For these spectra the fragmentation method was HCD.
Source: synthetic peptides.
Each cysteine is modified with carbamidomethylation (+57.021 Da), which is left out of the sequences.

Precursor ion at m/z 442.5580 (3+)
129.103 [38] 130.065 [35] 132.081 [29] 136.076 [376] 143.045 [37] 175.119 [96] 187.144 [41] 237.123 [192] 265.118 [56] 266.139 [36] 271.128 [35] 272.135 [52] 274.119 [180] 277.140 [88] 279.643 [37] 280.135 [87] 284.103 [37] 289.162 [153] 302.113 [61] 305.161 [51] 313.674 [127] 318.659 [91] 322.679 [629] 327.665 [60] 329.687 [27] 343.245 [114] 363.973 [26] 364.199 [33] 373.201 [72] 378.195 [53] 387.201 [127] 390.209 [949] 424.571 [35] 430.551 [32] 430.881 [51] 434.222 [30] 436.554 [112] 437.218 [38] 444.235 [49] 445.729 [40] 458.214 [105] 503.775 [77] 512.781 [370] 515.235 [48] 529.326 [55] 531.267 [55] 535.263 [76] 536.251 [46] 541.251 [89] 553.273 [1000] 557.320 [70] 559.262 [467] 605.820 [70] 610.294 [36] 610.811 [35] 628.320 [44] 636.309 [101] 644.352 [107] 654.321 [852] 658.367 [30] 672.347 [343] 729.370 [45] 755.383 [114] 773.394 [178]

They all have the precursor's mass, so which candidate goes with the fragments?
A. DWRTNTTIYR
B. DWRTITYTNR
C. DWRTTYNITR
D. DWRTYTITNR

B, peptide DWRTITYTNR. Totals of matched b and y ions: 7 for A, 16 for B, 7 for C and 9 for D.

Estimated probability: 99%
Matched peaks: 553.273 y4 | 390.209 y3 | 654.321 y5 | 559.262 b4 | 136.076 imm Y | 512.781 y8++ | 672.347 b5 | 237.123 internal-TY-CO | 274.119 a2 | 773.394 b6 | 289.162 y2 | 387.201 b6++ | 755.383 b6-H2O | 436.554 p-H2O+++ | 644.352 a5 | 458.214 b3 | 636.309 y5-H2O | 175.119 y1 | 318.659 y5-H2O++ | 541.251 b4-H2O | 277.140 y4++ | 280.135 b4++ | 503.775 y8-H2O++ | 535.263 y4-H2O | 605.820 y9++ | 557.320 internal-WRTI | 302.113 b2 | 327.665 y5++ | 265.118 internal-TY | 531.267 a4 | 378.195 b6-H2O++ | 272.135 y2-NH3 | 444.235 internal-WRT | 536.251 y4-NH3 | 284.103 b2-H2O | 271.128 b4-H2O++